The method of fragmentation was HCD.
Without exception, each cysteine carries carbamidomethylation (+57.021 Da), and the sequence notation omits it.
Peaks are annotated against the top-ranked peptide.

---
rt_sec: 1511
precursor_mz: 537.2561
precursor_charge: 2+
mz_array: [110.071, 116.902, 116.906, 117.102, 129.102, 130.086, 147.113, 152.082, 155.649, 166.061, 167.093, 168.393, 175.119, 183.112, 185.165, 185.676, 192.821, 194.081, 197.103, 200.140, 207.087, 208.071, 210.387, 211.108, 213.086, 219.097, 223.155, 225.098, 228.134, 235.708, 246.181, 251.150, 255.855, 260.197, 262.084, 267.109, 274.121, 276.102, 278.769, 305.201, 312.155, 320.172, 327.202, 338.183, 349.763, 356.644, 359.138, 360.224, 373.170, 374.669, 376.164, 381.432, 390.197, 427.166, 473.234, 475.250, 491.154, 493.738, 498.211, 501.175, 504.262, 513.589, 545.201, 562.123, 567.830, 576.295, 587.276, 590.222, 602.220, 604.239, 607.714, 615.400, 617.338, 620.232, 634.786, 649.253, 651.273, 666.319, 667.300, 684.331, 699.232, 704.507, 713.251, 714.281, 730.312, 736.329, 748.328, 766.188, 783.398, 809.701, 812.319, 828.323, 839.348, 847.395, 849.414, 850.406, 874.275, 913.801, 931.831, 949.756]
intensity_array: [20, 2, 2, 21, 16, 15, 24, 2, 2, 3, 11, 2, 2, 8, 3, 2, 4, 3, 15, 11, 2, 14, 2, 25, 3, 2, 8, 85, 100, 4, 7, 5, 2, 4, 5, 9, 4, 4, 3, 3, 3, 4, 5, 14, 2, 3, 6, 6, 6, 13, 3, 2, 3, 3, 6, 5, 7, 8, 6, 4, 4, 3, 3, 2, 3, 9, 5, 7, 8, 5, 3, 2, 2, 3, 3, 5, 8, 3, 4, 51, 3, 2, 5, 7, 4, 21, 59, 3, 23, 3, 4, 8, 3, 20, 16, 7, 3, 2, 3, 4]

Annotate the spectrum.
m/z 225.098: b2
m/z 147.113: y1
m/z 736.329: y6
m/z 110.071: Imm-H
m/z 849.414: y7
m/z 129.102: y1-18
m/z 130.086: y1-17
m/z 197.103: a2
m/z 338.183: b3
m/z 576.295: y5
m/z 828.323: b7
m/z 493.738: y8^2+
m/z 491.154: internal CTDN
m/z 714.281: b6
m/z 246.181: y2
m/z 360.224: y3
m/z 498.211: b4
m/z 475.250: y4
m/z 320.172: b3-18
m/z 207.087: b2-18

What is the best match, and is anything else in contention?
{"SHICTDNVK": "99%"}
Probably co-isolated: VQVPNM[+15.9949]QDK (2+, m/z 537.77): b2 228.134, b3 327.202, y3 390.197, y5 651.273, y6 748.328, y7 847.395